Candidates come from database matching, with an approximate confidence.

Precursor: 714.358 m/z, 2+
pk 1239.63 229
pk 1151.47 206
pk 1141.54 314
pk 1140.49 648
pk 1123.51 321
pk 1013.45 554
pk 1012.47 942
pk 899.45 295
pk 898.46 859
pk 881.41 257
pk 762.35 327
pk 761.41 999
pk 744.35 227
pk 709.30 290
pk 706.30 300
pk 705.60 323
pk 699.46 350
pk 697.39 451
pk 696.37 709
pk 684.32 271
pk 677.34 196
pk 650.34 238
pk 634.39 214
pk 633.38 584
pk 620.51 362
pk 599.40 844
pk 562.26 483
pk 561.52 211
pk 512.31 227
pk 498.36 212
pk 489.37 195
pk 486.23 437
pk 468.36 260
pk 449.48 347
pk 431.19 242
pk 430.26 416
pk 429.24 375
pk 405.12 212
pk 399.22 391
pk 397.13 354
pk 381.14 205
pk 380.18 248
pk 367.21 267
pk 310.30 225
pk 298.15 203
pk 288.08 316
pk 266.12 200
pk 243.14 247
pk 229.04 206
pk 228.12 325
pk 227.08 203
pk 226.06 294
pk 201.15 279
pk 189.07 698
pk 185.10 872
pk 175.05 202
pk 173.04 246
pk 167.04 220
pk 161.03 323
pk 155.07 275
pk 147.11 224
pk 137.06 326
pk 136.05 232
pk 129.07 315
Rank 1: GMVQNHQFSTLR[Label:13C(6)15N(4)]
Estimated probability: 0.99
Modifications: a heavy SILAC label on R12
Backbone bonds with an ion: 10 of 11
Species: Homo sapiens
Order not shown by the fragments: G1-M2
Ions assigned:
| m/z | ion |
|---|---|
| 185.10 | y(1) |
| 298.15 | y(2) |
| 399.22 | y(3) |
| 486.23 | y(4) |
| 633.38 | y(5) |
| 761.41 | y(6) |
| 898.46 | y(7) |
| 1012.47 | y(8) |
| 1140.49 | y(9) |
| 1239.63 | y(10) |
| 620.51 | y(10)^2 |
| 189.07 | b(2) |
| 288.08 | b(3) |
| 167.04 | y(1)-H2O |
| 468.36 | y(4)-H2O |
| 744.35 | y(6)-NH3 |
| 881.41 | y(7)-NH3 |
| 512.31 | b(5)-H2O |
| 650.34 | b(6)-NH3 |
| 161.03 | a(2) |
| 705.60 | precursor-H2O^2 |
| 634.39 | y(5) isotope |
| 762.35 | y(6) isotope |
| 899.45 | y(7) isotope |
| 1013.45 | y(8) isotope |
| 1141.54 | y(9) isotope |

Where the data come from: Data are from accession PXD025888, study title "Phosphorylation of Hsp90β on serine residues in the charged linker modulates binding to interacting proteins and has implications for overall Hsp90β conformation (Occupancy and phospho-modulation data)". Sample organism: Homo sapiens. Instrument for these spectra: Orbitrap Fusion. Expect fragment mass errors of up to 0.5 m/z.